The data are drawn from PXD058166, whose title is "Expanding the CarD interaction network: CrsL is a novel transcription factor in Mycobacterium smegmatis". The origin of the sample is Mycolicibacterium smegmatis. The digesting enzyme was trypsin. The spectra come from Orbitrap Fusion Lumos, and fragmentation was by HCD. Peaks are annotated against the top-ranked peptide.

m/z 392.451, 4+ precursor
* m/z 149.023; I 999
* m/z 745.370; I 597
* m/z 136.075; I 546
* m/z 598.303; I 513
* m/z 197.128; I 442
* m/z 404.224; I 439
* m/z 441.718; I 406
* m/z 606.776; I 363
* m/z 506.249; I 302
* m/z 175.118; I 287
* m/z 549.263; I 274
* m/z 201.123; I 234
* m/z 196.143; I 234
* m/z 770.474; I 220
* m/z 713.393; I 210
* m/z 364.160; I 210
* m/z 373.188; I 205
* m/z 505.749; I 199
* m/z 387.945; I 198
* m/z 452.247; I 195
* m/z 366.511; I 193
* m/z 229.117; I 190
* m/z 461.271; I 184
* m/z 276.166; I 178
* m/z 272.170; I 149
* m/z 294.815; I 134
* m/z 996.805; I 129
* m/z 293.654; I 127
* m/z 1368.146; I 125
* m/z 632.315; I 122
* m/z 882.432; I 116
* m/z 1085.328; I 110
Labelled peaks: y6 (745.370); y5 (598.303); y3 (404.224); y7²⁺ (441.718); y11²⁺ (606.776); y1 (175.118); y10²⁺ (549.263); internal-LD-CO (201.123); y6²⁺ (373.188); y9²⁺ (505.749); p-H2O⁴⁺ (387.945); b4-H2O (452.247); y10³⁺ (366.511); internal-LD (229.117); y2 (276.166); y7³⁺ (294.815); y7 (882.432)
Rank 1: QLLDSGAHFGHQTR
Posterior probability: 0.99
Also possible: none
Molecular formula: C67H103N23O21
Calculated mass: 1565.7699 Da
Explained intensity: 53%
Bond coverage: 9 of 13
Protein match: Small ribosomal subunit protein uS2 (rpsB, A0QVB8)
Species: Mycolicibacterium smegmatis
Precursor neutral mass: 1565.775 Da